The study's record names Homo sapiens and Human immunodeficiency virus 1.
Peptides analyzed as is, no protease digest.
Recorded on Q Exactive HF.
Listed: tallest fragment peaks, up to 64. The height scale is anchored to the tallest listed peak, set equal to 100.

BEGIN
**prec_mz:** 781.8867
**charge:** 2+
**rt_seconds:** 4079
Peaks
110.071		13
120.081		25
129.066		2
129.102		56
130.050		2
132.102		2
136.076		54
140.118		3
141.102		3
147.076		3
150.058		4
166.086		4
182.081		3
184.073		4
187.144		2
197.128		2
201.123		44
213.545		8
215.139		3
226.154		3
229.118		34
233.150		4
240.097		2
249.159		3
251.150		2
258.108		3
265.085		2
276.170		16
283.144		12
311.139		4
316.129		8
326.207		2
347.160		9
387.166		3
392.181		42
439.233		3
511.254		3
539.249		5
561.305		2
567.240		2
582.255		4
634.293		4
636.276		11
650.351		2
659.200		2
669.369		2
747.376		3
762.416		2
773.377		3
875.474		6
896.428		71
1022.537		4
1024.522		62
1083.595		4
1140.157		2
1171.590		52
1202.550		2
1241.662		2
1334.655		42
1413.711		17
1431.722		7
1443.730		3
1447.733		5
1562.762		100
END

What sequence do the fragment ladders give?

Precursor m/z 781.8867, charge 2+, neutral mass 1561.759 Da.

The y ions, taken from the C-terminus, build up from water plus a proton (19.018):
y1 150.058: +131.040 = M
y2 265.085: +115.027 = D
y(n) 636.276: +371.191 = an unread stretch
y(n) 896.428: +260.152 = a gap that could be F + L/I
y(n) 1024.522: +128.094 = K
y(n) 1171.590: +147.068 = F
y(n) 1334.655: +163.065 = Y
y(n) 1447.733: +113.078 = L/I
Going from the last y ion to the whole peptide (MH+): 115.03 = D

Series: b; read from: N-terminus; start: a proton (1.007):
b2 229.118: +228.111 = a gap that could be D + L/I, or E + V, or M + P
b3 392.181: +163.063 = Y
b4 539.249: +147.068 = F
b(n) 1083.595: +544.346 = an unread stretch
b(n) 1241.662: +158.067 = a gap that could be A + S, or G + T
b(n) 1413.711: +172.049 = a gap that could be D + G
From the last b ion to the whole peptide (MH+ - H2O): 131.04 = M

The complement of y 636.276 lies 156.10 from b 1083.595: R
The complement of y 265.085 lies 57.03 from b 1241.662: G

These singly charged ions give only part of the sequence: DLYFK[260.152 Da]R[158.067 Da]GDM. Each L may be isoleucine.

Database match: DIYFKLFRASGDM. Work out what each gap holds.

The gap of 260.152 is LF, calculated 260.152.
The gap of 158.067 is AS, calculated 158.069.
The peptide's calculated mass is 1561.760 Da.

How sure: 99%
Peak labels:
m/z 120.08: F immonium
m/z 136.08: Y immonium
m/z 150.06: y1
m/z 201.12: a2
m/z 229.12: b2
m/z 265.09: y2
m/z 276.17: int FK
m/z 283.14: int YF-CO
m/z 311.14: int YF
m/z 392.18: b3
m/z 439.23: int YFK
m/z 511.25: a4
m/z 539.25: b4
m/z 636.28: y6
m/z 762.42: b6-H2O
m/z 773.38: precursor-NH3^2+
m/z 896.43: y8
m/z 1024.52: y9
m/z 1083.60: b8
m/z 1171.59: y10
m/z 1241.66: b10
m/z 1334.66: y11
m/z 1413.71: b12
m/z 1447.73: y12
m/z 1562.76: precursor